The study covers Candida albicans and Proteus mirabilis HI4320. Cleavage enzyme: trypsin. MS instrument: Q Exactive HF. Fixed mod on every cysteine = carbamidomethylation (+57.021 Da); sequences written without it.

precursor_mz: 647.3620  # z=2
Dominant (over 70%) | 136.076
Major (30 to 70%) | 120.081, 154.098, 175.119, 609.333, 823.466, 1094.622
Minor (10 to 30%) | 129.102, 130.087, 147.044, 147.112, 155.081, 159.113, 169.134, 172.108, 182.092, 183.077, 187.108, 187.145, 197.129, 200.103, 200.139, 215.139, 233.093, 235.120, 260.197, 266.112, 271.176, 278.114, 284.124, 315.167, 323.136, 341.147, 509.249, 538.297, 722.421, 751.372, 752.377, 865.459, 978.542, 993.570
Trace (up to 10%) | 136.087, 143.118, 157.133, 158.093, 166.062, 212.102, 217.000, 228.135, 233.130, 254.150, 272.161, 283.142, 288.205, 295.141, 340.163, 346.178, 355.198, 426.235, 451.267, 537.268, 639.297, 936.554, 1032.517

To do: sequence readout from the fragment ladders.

Given a precursor m/z of 647.3620 and a charge of 2+, the neutral mass equals 1292.709 Da.

y ions read from the C-terminal end; the starting point is water plus a proton (19.018):
y1 175.119: +156.101 = R
y2 288.205: +113.086 = L/I
y3 451.267: +163.062 = Y
y4 538.297: +87.030 = S
y5 609.333: +71.036 = A
y6 722.421: +113.088 = L/I
y7 823.466: +101.045 = T
y8 936.554: +113.088 = L/I
y9 993.570: +57.016 = G
y10 1094.622: +101.052 = T
From the final y ion to the whole peptide (MH+): 199.09 = perhaps A + Q (order unknown)

That gives <199.09>TGLTLASYLR; these steps do not settle the rest. L = Leu or Ile.

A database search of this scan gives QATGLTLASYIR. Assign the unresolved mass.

199.09 = QA (calculated 199.096)
Total: 1292.709 Da calculated, 1292.709 Da from the precursor.

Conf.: 99%
Peak annotations: {"175.119": "y1", "288.205": "y2", "451.267": "y3", "538.297": "y4", "609.333": "y5", "722.421": "y6", "823.466": "y7", "936.554": "y8", "993.570": "y9", "1094.622": "y10", "200.103": "b2", "158.093": "y1-NH3", "271.176": "y2-NH3", "182.092": "b2-H2O", "183.077": "b2-NH3", "283.142": "b3-H2O", "284.124": "b3-NH3", "340.163": "b4-H2O", "341.147": "b4-NH3", "172.108": "a2", "187.145": "int(LT-CO)", "197.129": "int(LT-H2O)", "215.139": "int(LT)", "254.150": "int(TGL-H2O)", "272.161": "int(TGL)", "136.076": "imm Y"}